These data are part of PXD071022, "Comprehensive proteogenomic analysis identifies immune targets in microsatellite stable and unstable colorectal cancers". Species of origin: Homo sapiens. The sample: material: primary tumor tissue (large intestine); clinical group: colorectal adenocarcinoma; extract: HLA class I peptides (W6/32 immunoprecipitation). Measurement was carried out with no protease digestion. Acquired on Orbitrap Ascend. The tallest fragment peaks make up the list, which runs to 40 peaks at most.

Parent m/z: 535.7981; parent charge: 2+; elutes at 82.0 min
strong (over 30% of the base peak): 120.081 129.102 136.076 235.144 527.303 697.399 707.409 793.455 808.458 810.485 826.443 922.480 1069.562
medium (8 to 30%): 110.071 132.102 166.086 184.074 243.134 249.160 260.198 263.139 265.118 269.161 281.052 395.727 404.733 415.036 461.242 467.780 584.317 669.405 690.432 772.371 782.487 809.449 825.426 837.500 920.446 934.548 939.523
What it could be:
* VYTPVLEHL	99%
Calculated mass: 1069.5808 Da; Mass error: +0.8 ppm; Bonds covered: 5 of 8; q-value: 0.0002; From protein: DNA-dependent protein kinase catalytic subunit (PRKDC, P78527); Residues: 430-438; Observed mass: 1069.582 Da
Matched peaks: 132.102 is y1+, 269.161 is y2+, 707.409 is y6+, 808.458 is y7+, 404.733 is y7++, 263.139 is b2+, 461.242 is b4+, 395.727 is y7-H2O++, 235.144 is a2+, 110.071 is H immonium, 136.076 is Y immonium